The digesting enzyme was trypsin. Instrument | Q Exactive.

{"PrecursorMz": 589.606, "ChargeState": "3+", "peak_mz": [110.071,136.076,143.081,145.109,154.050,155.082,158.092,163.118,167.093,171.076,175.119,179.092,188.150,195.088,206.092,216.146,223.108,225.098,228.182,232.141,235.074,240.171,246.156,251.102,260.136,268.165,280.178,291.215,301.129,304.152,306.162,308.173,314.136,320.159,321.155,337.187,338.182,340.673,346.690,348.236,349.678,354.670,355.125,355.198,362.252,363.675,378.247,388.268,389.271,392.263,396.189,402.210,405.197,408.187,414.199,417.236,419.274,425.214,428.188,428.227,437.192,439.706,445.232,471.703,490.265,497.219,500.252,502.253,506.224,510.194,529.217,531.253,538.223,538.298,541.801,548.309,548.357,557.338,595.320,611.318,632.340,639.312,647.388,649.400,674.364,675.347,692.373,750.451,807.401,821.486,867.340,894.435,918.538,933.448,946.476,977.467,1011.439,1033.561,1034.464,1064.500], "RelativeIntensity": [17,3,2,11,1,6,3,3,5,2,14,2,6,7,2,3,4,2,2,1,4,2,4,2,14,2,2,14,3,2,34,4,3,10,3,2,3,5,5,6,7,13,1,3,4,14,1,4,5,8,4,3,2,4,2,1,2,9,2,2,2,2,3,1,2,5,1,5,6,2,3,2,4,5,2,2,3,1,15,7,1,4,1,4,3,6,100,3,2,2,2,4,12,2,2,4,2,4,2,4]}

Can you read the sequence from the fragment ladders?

Charge 3+ and m/z 589.606 put the neutral mass of the precursor at 1765.796 Da.

y ladder from the C-terminus, baseline water + proton = 19.018:
y1 175.119: +156.101 = R
y2 338.182: +163.063 = Y
y3 425.214: +87.032 = S
y4 538.298: +113.084 = L/I
y5 595.320: +57.022 = G
y6 692.373: +97.053 = P
y7 807.401: +115.028 = D
y8 894.435: +87.034 = S
The gap from the last y ion to the whole peptide (MH+) is 872.37, which corresponds to a gap, left open

For the b series, read from the N-terminus and start from a proton (1.007):
b1 308.173: +307.166 = Y with the terminal +144.10
b2 445.232: +137.059 = H
b3 502.253: +57.021 = G
b4 639.312: +137.059 = H

Across the two ladders, b 639.312 to the complement of y 894.435: 234.06 = perhaps M(+15.99) + S (order unknown)

These singly charged ions give only part of the sequence: (+144.10)-YHGH(234.06 Da)SDPGLSYR. L = Leu or Ile.

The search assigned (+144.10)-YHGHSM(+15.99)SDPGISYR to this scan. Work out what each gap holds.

SM(+15.99) weighs 234.067, for the gap of 234.06.
Peptide mass: 1765.796 Da (calculated).

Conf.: 0.99
Identified fragments:
110.071	H immonium
136.076	Y immonium
145.109	tag ion
155.082	int PG
158.092	y1-NH3
167.093	int HG-CO
175.119	y1
195.088	int HG
223.108	int SY-CO
225.098	int HS
235.074	int SM(+15.99)
251.102	int SY
268.165	int PGI
280.178	a1
308.173	b1
320.159	b4(2+)
321.155	y2-NH3
338.182	y2
346.690	y6(2+)
354.670	b5-H2O(2+)
355.198	int PGIS
363.675	b5(2+)
408.187	y3-NH3
417.236	a2
425.214	y3
428.188	b6-H2O(2+)
437.192	b6(2+)
445.232	b2
471.703	b7-H2O(2+)
502.253	b3
529.217	b8-H2O(2+)
538.223	b8(2+)
538.298	y4
595.320	y5
611.318	a4
639.312	b4
674.364	y6-H2O
675.347	y6-NH3
692.373	y6
807.401	y7
894.435	y8
977.467	y9-CH4SO
1011.439	b8-CH4SO
1064.500	y10-CH4SO